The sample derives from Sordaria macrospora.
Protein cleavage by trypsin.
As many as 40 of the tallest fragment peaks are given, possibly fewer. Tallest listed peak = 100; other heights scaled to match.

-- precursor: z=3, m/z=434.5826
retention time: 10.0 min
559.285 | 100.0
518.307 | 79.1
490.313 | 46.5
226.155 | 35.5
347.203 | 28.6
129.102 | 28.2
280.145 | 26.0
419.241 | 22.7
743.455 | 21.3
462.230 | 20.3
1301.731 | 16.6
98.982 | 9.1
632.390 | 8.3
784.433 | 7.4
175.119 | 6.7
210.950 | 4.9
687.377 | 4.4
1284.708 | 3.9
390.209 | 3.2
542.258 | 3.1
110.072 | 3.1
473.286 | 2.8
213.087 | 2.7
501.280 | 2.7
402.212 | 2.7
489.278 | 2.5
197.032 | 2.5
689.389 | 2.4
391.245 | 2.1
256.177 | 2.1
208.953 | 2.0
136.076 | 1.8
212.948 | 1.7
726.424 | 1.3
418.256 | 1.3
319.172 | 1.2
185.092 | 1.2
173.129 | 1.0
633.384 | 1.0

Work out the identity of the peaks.
  175.119 y(1) +R
  347.203 y(3) +AT
  462.230 y(4) +D
  559.285 y(5) +P
  280.145 y(5)^2
  687.377 y(6) +K
  784.433 y(7) +P
  256.177 b(2) +RV
  419.241 b(3) +Y
  518.307 b(4) +V
  743.455 b(6) +PK
  542.258 y(5)-NH3
  402.212 b(3)-NH3
  501.280 b(4)-NH3
  726.424 b(6)-NH3
  391.245 a(3)
  490.313 a(4)
  1301.731 precursor
  185.092 internal PD-CO
  213.087 internal PD
  226.155 internal PK
  136.076 imm. Y

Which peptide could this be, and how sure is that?
RVYVPKPDATR (99%)
Another precursor seems to contribute: NQAYHSIVASGR (3+, m/z 434.89): y(3) 319.172, y(4) 390.209, y(5) 489.278, y(7) 689.389